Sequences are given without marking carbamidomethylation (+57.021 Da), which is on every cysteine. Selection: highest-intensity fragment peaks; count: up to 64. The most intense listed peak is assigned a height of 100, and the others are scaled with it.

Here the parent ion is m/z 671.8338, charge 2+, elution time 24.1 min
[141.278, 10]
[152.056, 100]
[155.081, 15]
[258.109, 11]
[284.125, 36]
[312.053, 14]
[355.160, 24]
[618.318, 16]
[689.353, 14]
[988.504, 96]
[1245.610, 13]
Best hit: PGEAPTTATSASPR
Estimated confidence: very likely
Other contenders: none close
Mods: none
Theoretical neutral mass: 1341.6525 Da
Error: +0.4 ppm
Bond coverage: 6 of 13
From protein: Peptidase M16-like protein (Zn-dependent peptidase) (Rmet_0282, Q1LRQ8)
Position in protein: 41-54
Taxon: Cupriavidus metallidurans
Cleavage: one end was not made by the enzyme
Order taken from the database: P5-T7, T9-R14
Fragment ions: 988.50 y10; 284.13 b3; 355.16 b4; 618.32 y6; 155.08 b2; 689.35 y7; 1245.61 y13; 258.11 int. GEA

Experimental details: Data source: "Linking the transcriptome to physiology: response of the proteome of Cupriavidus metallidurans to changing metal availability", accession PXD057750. The biological material was derived from Cupriavidus metallidurans CH34. Recorded for this sample: medium: Tris-buffered mineral salt medium with sodium gluconate. Protein cleavage by trypsin. Spectra from Orbitrap Exploris 480, fragmentation method HCD.